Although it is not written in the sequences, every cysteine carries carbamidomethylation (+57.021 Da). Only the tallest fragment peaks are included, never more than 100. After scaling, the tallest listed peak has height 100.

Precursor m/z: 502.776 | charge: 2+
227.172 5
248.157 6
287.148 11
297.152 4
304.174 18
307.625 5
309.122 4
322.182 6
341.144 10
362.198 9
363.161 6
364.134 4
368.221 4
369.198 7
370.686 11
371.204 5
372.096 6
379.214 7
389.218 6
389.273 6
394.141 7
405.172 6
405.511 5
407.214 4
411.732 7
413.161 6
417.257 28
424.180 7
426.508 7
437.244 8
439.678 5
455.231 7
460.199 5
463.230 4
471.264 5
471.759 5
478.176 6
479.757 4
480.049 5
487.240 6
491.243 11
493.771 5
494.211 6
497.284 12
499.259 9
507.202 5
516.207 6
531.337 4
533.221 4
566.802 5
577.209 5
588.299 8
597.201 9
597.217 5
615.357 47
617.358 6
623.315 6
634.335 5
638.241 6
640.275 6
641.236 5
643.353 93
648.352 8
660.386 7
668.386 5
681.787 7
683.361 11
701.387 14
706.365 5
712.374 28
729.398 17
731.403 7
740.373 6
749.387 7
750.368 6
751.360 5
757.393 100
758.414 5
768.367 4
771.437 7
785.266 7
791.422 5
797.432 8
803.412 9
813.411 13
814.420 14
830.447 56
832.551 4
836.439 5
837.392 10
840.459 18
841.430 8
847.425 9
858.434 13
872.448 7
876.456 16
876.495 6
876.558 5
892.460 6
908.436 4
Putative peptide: FRLPENTK
Conf.: 0.99
PTMs: none; Explained intensity: 51%; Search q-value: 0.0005; Observed mass: 1003.537 Da
Fragment ions: y2+ = 248.16 | b2-NH3+ = 287.15 | b2+ = 304.17 | b5++ = 322.18 | int. PEN = 341.14 | y3+ = 362.20 | b6-NH3++ = 370.69 | a3+ = 389.27 | b3+ = 417.26 | y4+ = 491.24 | precursor-H2O++ = 493.77 | b4-NH3+ = 497.28 | y5+ = 588.30 | a5+ = 615.36 | b5+ = 643.35 | y6-H2O+ = 683.36 | y6+ = 701.39 | a6+ = 729.40 | b6-NH3+ = 740.37 | b6+ = 757.39 | a7+ = 830.45 | y7-NH3+ = 840.46 | b7-NH3+ = 841.43 | b7+ = 858.43

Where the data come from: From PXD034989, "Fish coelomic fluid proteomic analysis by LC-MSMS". Enzyme: trypsin. Instrument: timsTOF Pro.